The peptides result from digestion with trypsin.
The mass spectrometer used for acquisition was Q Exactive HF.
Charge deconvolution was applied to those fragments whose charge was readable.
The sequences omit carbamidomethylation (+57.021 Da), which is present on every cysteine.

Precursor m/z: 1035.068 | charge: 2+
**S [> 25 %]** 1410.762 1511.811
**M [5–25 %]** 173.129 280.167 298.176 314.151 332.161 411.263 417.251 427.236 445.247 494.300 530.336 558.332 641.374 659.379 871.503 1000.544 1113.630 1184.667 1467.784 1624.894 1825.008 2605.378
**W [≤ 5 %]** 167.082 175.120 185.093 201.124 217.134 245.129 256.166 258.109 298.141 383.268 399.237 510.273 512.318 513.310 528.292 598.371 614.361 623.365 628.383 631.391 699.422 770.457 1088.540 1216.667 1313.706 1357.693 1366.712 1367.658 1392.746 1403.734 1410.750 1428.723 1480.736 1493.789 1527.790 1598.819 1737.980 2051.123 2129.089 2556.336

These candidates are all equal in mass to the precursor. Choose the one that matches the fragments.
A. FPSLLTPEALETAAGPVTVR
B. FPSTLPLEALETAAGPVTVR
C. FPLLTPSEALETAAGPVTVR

A fits best.

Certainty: very high
Assigned peaks:
167.082,int(PS-H2O)
173.129,int(SL-CO)
175.120,y1
185.093,int(PS)
201.124,int(SL)
217.134,a2
245.129,b2
280.167,int(PSL-H2O)
298.141,int(PEA)
298.176,int(PSL)
314.151,b3-H2O
332.161,b3
411.263,int(PSLL)
417.251,a4
427.236,b4-H2O
445.247,b4
530.336,a5
558.332,b5
628.383,y6
641.374,b6-H2O
659.379,b6
699.422,y7
770.457,y8
871.503,y9
1000.544,y10
1113.630,y11
1184.667,y12
1313.706,y13
1392.746,y14-H2O
1410.762,y14
1493.789,y15-H2O
1511.811,y15
1624.894,y16
1737.980,y17
1825.008,y18